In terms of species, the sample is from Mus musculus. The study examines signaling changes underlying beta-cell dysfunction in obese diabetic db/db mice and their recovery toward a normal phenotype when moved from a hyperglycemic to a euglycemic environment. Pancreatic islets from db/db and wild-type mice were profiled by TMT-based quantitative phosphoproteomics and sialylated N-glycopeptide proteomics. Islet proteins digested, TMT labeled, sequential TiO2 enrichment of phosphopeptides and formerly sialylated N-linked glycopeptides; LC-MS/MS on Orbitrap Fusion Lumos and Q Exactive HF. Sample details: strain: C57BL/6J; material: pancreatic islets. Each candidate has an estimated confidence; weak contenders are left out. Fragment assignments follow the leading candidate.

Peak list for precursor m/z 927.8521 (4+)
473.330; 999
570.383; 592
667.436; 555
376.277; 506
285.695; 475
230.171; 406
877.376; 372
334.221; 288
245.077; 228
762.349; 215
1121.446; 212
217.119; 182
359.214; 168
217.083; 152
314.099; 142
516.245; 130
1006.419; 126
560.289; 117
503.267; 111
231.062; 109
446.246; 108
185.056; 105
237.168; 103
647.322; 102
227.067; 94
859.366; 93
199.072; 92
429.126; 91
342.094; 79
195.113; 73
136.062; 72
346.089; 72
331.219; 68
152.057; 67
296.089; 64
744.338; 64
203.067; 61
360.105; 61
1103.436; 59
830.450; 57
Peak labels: none made
Possible peptides: unknown
Measured neutral mass: 3707.379 Da